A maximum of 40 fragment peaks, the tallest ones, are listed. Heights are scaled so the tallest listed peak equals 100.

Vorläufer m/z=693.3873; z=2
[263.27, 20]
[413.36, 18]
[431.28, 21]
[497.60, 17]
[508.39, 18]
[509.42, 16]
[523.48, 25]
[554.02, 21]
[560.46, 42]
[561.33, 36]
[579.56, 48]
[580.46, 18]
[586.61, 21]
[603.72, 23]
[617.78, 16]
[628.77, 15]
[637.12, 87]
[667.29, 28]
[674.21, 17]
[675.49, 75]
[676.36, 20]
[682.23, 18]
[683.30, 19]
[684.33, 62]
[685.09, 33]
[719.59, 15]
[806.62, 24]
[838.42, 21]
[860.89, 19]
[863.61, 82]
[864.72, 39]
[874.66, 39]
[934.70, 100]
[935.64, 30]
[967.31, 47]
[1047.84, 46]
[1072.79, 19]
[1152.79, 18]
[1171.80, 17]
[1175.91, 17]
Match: LPQLAGSSIDAVSK, 99%
PTMs: none | Molecular formula: C60H104N16O21 | Monoisotopic mass: 1384.7562 Da | Precursor error: +2.8 ppm | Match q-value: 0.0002
Peaks accounted for: 523.48 = b5; 637.12 = y13++; 667.29 = b7; 684.33 = precursor-H2O++; 719.59 = y7; 806.62 = y8; 863.61 = y9; 864.72 = y9 isotope; 934.70 = y10; 935.64 = y10 isotope; 1047.84 = y11; 1152.79 = b12; 1175.91 = y12

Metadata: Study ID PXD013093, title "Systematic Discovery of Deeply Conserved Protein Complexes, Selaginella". Species sampled: Selaginella moellendorffii. Experimental condition: run type: fraction series; material: green tissue; extract: native protein extract, size exclusion chromatography; fraction: SEC fraction 03. enzyme=trypsin. Acquisition instrument: Orbitrap Fusion Lumos. Fragment masses are of low resolution, good to about 0.5 m/z.